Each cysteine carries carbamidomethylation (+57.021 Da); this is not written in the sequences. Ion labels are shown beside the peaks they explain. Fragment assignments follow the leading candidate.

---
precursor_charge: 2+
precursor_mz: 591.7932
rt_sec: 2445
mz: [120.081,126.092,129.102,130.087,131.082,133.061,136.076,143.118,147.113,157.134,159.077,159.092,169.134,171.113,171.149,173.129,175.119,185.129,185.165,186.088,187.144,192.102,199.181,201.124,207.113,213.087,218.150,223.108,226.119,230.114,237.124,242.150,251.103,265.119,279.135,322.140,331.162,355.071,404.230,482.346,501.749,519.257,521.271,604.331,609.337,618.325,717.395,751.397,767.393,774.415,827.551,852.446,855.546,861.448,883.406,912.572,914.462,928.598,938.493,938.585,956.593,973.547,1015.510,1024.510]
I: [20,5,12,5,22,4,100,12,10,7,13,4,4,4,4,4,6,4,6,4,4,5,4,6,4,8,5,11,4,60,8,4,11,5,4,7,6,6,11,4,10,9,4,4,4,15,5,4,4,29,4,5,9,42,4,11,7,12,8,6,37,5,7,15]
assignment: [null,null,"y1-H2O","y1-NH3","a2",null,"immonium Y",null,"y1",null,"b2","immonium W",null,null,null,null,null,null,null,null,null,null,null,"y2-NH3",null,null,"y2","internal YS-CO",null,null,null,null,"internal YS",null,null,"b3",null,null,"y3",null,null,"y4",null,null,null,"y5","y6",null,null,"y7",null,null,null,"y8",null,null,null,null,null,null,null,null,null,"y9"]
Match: SAYSGVVDWAK [firm, 99%]
Molecular formula: C54H79N13O17
Matched intensity: 49%
Backbone bonds with an ion: 9 of 10
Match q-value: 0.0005
Observed mass: 1181.572 Da
Cleavage: one end was not made by the enzyme

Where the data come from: Conditions of this sample: organism: mouse gut microbiome with Escherichia coli spike-in; material: feces peptides spiked with E. coli peptides; treatment: 13C-labeled E. coli peptide spike-in; dose: 2 atom% 13C. Protease: trypsin. Run on Orbitrap Fusion, fragmented with HCD.